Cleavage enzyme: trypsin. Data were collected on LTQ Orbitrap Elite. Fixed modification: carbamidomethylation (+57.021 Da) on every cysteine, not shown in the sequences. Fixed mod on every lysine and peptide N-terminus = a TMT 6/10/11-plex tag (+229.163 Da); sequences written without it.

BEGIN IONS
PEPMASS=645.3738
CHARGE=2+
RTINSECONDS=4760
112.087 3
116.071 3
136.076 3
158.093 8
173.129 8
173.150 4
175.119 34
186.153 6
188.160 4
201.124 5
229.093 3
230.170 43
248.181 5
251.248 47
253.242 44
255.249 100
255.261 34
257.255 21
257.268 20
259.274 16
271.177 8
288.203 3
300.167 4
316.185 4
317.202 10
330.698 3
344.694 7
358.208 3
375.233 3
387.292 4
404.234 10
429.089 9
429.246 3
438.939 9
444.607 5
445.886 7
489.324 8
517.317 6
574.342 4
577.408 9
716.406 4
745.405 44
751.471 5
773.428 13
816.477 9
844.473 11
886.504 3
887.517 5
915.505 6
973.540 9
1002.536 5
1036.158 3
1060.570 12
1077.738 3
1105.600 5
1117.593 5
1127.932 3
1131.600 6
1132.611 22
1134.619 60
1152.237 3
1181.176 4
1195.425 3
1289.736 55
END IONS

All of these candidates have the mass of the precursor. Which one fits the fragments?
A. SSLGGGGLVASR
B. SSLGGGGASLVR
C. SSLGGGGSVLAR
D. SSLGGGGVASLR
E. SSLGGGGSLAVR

The answer is D.

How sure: very strong
Interpreted peaks:
  112.087 imm(R-17)
  158.093 y(1)-17
  175.119 y(1)
  229.093 int. GGGG
  230.170 tag ion
  271.177 y(2)-17
  288.203 y(2)
  317.202 b(1)
  358.208 y(3)-17
  375.233 y(3)
  404.234 b(2)
  429.246 y(4)-17
  489.324 a(3)
  517.317 b(3)
  574.342 b(4)
  716.406 y(8)
  745.405 b(7)
  773.428 y(9)
  816.477 a(8)
  844.473 b(8)
  886.504 y(10)
  887.517 a(9)
  915.505 b(9)
  973.540 y(11)
  1002.536 b(10)
  1289.736 parent